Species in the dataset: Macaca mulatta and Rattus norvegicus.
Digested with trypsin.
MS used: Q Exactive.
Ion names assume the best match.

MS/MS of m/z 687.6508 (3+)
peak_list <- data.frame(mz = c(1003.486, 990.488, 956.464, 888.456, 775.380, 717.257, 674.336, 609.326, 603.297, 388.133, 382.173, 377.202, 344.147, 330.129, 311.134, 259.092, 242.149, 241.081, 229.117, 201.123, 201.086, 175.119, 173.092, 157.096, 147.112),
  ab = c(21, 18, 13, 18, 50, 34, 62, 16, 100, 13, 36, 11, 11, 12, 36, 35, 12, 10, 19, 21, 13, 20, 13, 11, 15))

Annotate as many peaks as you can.
603.297 y5, 674.336 y6, 775.380 y7, 259.092 internal-EE, 717.257 b6, 1003.486 y9, 201.123 internal-ID-CO, 229.117 internal-ID, 888.456 y8, 147.112 y1, 173.092 a2, 388.133 internal-EEE, 201.086 b2, 330.129 b3, 344.147 internal-DID, 377.202 y3, 241.081 internal-EE-H2O

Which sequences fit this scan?
#1 AEEEEEIDIDLTAPETEK	99%

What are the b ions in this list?
b2, b3 and b6.

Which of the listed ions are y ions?
y1, y3, y5, y6, y7, y8 and y9.

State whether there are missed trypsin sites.
Zero missed sites.

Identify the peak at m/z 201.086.
The ion at m/z 201.086 is b2, corresponding to the first 2 residues (AE), charge 1+.